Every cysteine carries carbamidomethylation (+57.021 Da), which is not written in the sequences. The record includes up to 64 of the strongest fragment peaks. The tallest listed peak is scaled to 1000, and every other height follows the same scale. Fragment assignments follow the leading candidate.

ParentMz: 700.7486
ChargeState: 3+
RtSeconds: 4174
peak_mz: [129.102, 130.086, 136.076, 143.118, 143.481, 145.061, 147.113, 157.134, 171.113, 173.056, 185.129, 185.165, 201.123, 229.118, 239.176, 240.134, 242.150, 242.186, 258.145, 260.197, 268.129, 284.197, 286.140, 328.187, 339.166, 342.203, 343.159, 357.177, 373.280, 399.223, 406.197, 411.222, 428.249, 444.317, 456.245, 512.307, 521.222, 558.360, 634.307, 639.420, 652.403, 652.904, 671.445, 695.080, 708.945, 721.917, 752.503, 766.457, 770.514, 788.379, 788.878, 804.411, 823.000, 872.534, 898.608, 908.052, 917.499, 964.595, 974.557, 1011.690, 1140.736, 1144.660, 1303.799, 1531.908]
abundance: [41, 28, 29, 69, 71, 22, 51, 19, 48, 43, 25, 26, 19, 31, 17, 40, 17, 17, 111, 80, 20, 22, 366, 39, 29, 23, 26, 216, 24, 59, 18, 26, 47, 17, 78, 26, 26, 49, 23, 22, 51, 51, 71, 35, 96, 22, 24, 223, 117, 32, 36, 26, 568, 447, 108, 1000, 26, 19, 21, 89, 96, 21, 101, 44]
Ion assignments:
mz,ion
129.102,y1-H2O
130.086,y1-NH3
136.076,Y immonium
143.118,internal GI-CO
145.061,a2
147.113,y1
157.134,internal IA-CO
171.113,internal GI
173.056,b2
185.129,internal IA
201.123,internal ID-CO
229.118,internal ID
242.150,internal GIA
242.186,y2-H2O
258.145,a3
260.197,y2
268.129,b3-H2O
284.197,internal IAV
286.140,b3
328.187,internal VID
339.166,b4-H2O
342.203,internal IDL
357.177,b4
373.280,y3
399.223,internal AVID
406.197,internal LYE
428.249,a5
444.317,y4
456.245,b5
521.222,internal DLYE
558.360,y5
652.403,y11++
652.904,y11++ isotope
671.445,y6
708.945,y12++
766.457,y13++
770.514,y7
823.000,y14++
872.534,y15++
898.608,y8
908.052,y16++
964.595,y17++
1011.690,y9
1140.736,y10
1303.799,y11
1531.908,y13
Likeliest peptide: DGIAVIDLYELKVLNALLK
How sure: confident, 99%
Modified residues: none | Calculated monoisotopic mass: 2099.2242 Da | Bonds covered: 17 of 18 | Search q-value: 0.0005 | Source protein: Condensin complex subunit capg-1 (capg-1, G5EFJ4) | Species: Caenorhabditis elegans | Measured neutral mass: 2099.224 Da | Order not fixed by the main ion series: D1-G2

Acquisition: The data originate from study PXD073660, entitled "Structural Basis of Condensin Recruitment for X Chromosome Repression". Sample organism: Caenorhabditis elegans. Sample conditions: treatment: BS3 cross-linking; dose: 0.5 mM BS3; extract: in-gel trypsin digest of cross-linked bands. Digestion was done with trypsin. Acquisition was done on Orbitrap Ascend.